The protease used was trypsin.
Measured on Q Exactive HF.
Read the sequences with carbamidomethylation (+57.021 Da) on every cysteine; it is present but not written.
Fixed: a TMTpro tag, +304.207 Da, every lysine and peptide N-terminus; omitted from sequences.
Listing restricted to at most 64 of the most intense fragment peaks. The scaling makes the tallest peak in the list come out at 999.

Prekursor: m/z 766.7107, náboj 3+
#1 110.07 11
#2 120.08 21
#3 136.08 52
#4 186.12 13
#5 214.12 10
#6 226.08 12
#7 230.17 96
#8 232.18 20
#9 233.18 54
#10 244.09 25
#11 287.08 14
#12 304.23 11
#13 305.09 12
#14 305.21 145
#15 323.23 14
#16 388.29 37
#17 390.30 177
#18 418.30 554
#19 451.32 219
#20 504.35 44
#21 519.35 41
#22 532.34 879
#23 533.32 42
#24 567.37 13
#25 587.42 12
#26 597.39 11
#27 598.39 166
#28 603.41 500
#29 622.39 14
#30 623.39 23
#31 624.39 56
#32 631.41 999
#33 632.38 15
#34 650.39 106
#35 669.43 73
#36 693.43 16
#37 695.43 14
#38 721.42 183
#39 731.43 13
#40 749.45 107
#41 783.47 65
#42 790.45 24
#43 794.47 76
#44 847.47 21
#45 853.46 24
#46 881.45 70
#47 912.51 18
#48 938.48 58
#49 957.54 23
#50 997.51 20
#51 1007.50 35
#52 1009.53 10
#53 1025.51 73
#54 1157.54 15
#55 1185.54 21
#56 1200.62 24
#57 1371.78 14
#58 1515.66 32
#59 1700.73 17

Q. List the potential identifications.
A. ITMACGSCSNENAFK
Confidence: high

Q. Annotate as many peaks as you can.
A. F immonium at 120.08 | int. CGS-H2O at 287.08 | int. CGS at 305.09 | intact tag at 305.21 | a1 at 390.30 | b1 at 418.30 | y1 at 451.32 | b2 at 519.35 | y2 at 598.39 | a3 at 622.39 | b3-H2O at 632.38 | b3 at 650.39 | y3 at 669.43 | a4 at 693.43 | b4 at 721.42 | y4 at 783.47 | a5 at 853.46 | b5 at 881.45 | y5 at 912.51 | b6 at 938.48 | a7 at 997.51 | b7-H2O at 1007.50 | y6-NH3 at 1009.53 | b7 at 1025.51 | a8 at 1157.54 | b8 at 1185.54 | b11 at 1515.66 | b13 at 1700.73

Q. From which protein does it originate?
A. 4-aminobutyrate aminotransferase, mitochondrial (Abat, P50554), residues 159 to 173.